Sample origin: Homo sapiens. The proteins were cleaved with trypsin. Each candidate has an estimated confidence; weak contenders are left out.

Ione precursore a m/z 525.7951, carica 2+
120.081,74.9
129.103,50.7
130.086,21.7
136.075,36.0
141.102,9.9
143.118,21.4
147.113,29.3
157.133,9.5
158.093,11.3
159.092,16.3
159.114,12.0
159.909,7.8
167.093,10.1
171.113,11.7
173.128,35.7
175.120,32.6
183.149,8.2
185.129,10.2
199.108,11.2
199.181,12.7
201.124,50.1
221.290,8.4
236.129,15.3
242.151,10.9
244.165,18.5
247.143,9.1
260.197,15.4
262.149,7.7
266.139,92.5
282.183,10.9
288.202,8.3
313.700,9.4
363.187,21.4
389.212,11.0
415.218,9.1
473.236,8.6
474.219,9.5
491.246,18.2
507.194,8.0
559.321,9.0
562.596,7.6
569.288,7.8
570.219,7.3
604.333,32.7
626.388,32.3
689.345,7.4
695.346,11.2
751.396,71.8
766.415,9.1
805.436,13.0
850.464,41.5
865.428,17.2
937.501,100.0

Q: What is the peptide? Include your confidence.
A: ISVFIQTDK - very strong, 99%

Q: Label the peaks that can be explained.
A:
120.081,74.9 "immonium F"
129.103,50.7 "y1-H2O"
130.086,21.7 "y1-NH3"
136.075,36.0 "?"
141.102,9.9 "?"
143.118,21.4 "?"
147.113,29.3 "y1"
157.133,9.5 "?"
158.093,11.3 "?"
159.092,16.3 "?"
159.114,12.0 "?"
159.909,7.8 "?"
167.093,10.1 "?"
171.113,11.7 "?"
173.128,35.7 "a2"
175.120,32.6 "?"
183.149,8.2 "?"
185.129,10.2 "?"
199.108,11.2 "?"
199.181,12.7 "?"
201.124,50.1 "b2"
221.290,8.4 "?"
236.129,15.3 "?"
242.151,10.9 "int. IQ"
244.165,18.5 "?"
247.143,9.1 "int. VF"
260.197,15.4 "?"
262.149,7.7 "?"
266.139,92.5 "?"
282.183,10.9 "b3-H2O"
288.202,8.3 "?"
313.700,9.4 "?"
363.187,21.4 "y3"
389.212,11.0 "?"
415.218,9.1 "?"
473.236,8.6 "y4-H2O"
474.219,9.5 "y4-NH3"
491.246,18.2 "y4"
507.194,8.0 "?"
559.321,9.0 "?"
562.596,7.6 "?"
569.288,7.8 "?"
570.219,7.3 "?"
604.333,32.7 "y5"
626.388,32.3 "?"
689.345,7.4 "?"
695.346,11.2 "?"
751.396,71.8 "y6"
766.415,9.1 "?"
805.436,13.0 "?"
850.464,41.5 "y7"
865.428,17.2 "?"
937.501,100.0 "y8"